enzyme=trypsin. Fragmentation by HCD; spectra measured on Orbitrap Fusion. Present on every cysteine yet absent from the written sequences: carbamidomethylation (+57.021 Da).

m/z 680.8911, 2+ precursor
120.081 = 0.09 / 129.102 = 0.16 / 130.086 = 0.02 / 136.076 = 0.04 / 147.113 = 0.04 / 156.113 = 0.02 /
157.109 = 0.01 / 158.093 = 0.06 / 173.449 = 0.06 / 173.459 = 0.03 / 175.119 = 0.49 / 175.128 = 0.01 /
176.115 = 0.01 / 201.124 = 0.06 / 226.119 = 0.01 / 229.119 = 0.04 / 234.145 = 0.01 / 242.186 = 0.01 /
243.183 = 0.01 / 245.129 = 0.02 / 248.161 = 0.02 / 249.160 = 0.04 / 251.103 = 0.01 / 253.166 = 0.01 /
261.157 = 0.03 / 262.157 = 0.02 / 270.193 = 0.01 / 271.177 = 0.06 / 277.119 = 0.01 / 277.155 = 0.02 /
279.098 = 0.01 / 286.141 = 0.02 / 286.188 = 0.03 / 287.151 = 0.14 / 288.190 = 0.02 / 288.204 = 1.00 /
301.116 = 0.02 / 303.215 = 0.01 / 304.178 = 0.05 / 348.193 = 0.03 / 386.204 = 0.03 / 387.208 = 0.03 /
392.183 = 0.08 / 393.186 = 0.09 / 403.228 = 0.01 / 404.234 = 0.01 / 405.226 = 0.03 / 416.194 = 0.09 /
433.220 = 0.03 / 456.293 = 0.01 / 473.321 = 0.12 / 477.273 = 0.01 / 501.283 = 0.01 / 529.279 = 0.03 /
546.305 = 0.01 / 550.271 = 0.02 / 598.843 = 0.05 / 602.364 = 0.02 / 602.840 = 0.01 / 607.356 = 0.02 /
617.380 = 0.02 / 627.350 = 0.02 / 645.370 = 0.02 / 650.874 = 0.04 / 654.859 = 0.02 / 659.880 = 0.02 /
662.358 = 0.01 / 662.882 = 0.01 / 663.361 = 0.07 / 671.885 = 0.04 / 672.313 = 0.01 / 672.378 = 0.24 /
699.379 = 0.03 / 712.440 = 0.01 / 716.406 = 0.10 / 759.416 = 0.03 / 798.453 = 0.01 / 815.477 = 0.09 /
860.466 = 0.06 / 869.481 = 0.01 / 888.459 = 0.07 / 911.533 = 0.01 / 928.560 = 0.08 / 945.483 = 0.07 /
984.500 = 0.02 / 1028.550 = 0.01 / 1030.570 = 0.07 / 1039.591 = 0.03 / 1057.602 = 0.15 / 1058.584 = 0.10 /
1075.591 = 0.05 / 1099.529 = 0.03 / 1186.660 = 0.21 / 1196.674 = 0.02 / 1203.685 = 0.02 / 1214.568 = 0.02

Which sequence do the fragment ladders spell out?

The 2+ precursor at m/z 680.8911 corresponds to a neutral mass of 1359.768 Da.

Reading the y ions from the C-terminus, with water plus a proton (19.018) as the start:
y1 175.119: +156.101 = R
y2 303.215: +128.096 = K
y4 473.321: +170.106 = perhaps A + V, or G + L/I (order unknown)
y5 602.364: +129.043 = E
y6 716.406: +114.042 = N
y7 815.477: +99.071 = V
y8 928.560: +113.083 = L/I
y9 1057.602: +129.042 = E
The last y ion falls 303.17 short of MH+, which corresponds to perhaps F + R (order unknown)

b ladder, starting at 1.007 for a proton, read from the N-terminus:
b2 304.178: +303.171 = perhaps F + R (order unknown)
b3 433.220: +129.042 = E
b4 546.305: +113.085 = L/I
b5 645.370: +99.065 = V
b6 759.416: +114.046 = N
b7 888.459: +129.043 = E
b8 945.483: +57.024 = G
b10 1186.660: +241.177 = perhaps K + L/I (order unknown)
Remaining mass between the last b ion and MH+ - H2O: 156.10 = R

From b 945.483, y 303.215 and the neutral mass: 113.08 = L/I

Result: [303.171 Da]ELVNEGLKR, incomplete where a mass is shown. L is written for L/I.

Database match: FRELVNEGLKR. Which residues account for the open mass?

303.171 Da is FR, whose residues add up to 303.170.
Calculated mass 1359.762 Da; observed 1359.768 Da.

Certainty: 0.99
What each peak is:
y1	175.119
y2	303.215
y4	473.321
y5	602.364
y6	716.406
y7	815.477
y8	928.560
y9	1057.602
y10++	607.356
b2	304.178
b3	433.220
b4	546.305
b5	645.370
b6	759.416
b7	888.459
b8	945.483
b10	1186.660
y1-H2O	157.109
y1-NH3	158.093
y2-NH3	286.188
y4-NH3	456.293
y6-NH3	699.379
y7-NH3	798.453
y8-NH3	911.533
y9-H2O	1039.591
y10-NH3	1196.674
y10-NH3++	598.843
b2-NH3	287.151
b3-NH3	416.194
b4-NH3	529.279
a3	405.226
a5	617.380
a7	860.466
precursor-H2O++	671.885
precursor-NH3++	672.378
LK internal	242.186
NEG internal	301.116
F immonium	120.081